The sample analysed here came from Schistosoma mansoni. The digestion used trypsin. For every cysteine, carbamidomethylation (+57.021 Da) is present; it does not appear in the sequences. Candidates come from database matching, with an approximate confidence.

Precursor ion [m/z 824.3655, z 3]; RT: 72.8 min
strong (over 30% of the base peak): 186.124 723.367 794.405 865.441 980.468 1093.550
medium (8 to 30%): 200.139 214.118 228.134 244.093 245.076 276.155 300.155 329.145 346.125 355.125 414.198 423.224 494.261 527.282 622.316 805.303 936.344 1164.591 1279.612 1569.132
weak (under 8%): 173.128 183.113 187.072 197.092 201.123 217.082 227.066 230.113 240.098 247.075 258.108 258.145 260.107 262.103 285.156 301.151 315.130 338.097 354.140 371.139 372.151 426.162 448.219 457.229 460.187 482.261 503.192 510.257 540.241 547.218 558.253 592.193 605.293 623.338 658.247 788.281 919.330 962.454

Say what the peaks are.
980.468 = y9 | 186.124 = a2 | 794.405 = y7 | 865.441 = y8 | 1093.550 = y10 | 723.367 = y6 | 329.145 = b3 | 423.224 = y3 | 214.118 = b2 | 494.261 = y4 | 805.303 = b7 | 300.155 = internal-DAI | 244.093 = internal-QD | 1279.612 = y12 | 1164.591 = y11 | 936.344 = b8 | 622.316 = y5 | 346.125 = internal-SEE | 276.155 = y2 | 260.107 = internal-MQ | 962.454 = y9-H2O | 187.072 = internal-DA | 788.281 = b7-NH3 | 197.092 = b2-NH3 | 258.145 = y2-H2O | 372.151 = internal-QQD | 258.108 = internal-DAA | 605.293 = y5-NH3 | 230.113 = internal-TQ | 217.082 = internal-SE | 315.130 = internal-QDA | 460.187 = b4 | 503.192 = internal-MQQD | 658.247 = b6-H2O | 448.219 = internal-TQAF | 547.218 = b5 | 301.151 = a3 | 247.075 = internal-DM

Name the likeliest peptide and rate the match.
NVDMSEEMQQDAIDAATQAFEK, 0.99

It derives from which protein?
Dynein light chain (A0A5K4F7F9), residues 12 to 33.

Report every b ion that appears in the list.
b2, b3, b4, b5, b7 and b8.